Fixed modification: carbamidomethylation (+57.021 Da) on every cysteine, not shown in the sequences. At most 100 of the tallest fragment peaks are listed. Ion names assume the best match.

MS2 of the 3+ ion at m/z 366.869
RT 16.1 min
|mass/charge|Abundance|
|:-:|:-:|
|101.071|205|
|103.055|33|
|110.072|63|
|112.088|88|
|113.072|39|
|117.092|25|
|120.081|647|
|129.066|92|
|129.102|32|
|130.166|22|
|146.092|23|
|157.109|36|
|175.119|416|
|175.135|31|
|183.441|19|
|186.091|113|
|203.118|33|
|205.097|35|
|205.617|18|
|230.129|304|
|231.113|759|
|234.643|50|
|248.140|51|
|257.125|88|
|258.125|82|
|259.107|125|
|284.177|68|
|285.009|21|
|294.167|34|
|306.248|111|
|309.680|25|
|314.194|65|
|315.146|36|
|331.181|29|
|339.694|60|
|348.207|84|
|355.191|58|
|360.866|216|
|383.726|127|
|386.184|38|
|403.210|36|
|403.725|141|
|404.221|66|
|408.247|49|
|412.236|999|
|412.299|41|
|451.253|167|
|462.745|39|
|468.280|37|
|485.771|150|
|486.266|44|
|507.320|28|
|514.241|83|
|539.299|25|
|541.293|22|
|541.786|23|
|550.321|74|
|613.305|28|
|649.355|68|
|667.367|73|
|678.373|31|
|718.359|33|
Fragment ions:
y1 +R 175.119
y3 +HR 468.280
y3^2 234.643
y4^2 +V 284.177
y5^2 +Q 348.207
y6^2 +A 383.726
y7^2 +G 412.236
y8^2 +F 485.771
b8^2 462.745
y1-18 157.109
y2-17 314.194
y3-17 451.253
y4-17 550.321
y5-17^2 339.694
y7-17^2 403.725
b2-18 258.125
b2-17 259.107
b3-18 315.146
b4-18 386.184
b5-18 514.241
b6-18 613.305
a1 101.071
a2 248.140
precursor-18^3 360.866
internal GA 129.066
internal FG 205.097
internal GAQ 257.125
internal HR 294.167
imm H 110.072
imm R-17 112.088
imm F 120.081
Top candidate: QFGAQVHRR [99%]
Molecular formula: C47H75N19O12; Monoisotopic mass: 1097.5843 Da; Share of listed intensity explained: 66%; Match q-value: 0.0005; Protein: N-acylneuraminate cytidylyltransferase (Cmas, Q99KK2); Organism: Mus musculus

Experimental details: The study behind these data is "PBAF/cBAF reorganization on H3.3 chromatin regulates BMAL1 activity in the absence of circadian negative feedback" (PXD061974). The sample was taken from Mus musculus. MNase-digested liver nuclear extracts, native anti-HA pull-down; TCEP/IAA reduction/alkylation, SP3 Lys-C/trypsin digestion; label-free nanoLC-MS/MS on 50 cm C18, 60 min gradient, Q Exactive HF Top20 DDA HCD. Sample conditions: material: liver nuclei (MNase-digested chromatin extract); genotype: FLAG-HA-H3.3A heterozygous; treatment: native anti-HA pull-down (bait FLAG-HA-H3.3A nucleosomes); time: CT20; setting: constant darkness after 12 h light-dark entrainment. The protein sample was treated with trypsin for digestion. Source instrument: Q Exactive HF.